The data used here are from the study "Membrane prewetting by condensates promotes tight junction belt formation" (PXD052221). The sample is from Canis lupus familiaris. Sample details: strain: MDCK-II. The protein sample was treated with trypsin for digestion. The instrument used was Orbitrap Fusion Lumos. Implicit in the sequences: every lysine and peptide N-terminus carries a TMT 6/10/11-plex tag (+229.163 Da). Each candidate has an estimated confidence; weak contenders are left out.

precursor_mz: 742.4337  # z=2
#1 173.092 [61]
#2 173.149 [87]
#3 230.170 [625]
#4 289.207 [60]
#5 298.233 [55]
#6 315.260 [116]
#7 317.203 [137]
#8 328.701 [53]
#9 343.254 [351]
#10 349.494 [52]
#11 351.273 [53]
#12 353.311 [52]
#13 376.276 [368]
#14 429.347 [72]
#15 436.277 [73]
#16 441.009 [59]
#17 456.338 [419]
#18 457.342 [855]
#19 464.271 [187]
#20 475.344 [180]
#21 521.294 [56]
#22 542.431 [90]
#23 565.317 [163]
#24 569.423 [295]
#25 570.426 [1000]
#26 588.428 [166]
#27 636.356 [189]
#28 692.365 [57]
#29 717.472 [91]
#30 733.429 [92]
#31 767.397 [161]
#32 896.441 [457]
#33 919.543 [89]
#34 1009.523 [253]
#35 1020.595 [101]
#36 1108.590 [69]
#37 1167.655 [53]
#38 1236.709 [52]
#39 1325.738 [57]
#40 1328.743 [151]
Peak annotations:
376.276 y(1) +K
475.344 y(2) +V
588.428 y(3) +L
717.472 y(4) +E
919.543 y(6) +AM
1020.595 y(7) +T
1167.655 y(8) +F
317.203 b(1) +S
464.271 b(2) +F
565.317 b(3) +T
636.356 b(4) +A
767.397 b(5) +M
896.441 b(6) +E
1009.523 b(7) +L
1108.590 b(8) +V
289.207 a(1)
436.277 a(2)
733.429 precursor-H2O²⁺
230.170 tag ion
Interpretation: SFTAMELVK
Estimated confidence: very high
Theoretical neutral mass: 1482.8522 Da
Precursor error: +0.4 ppm
Bonds covered: 8 of 8
Measured neutral mass: 1482.853 Da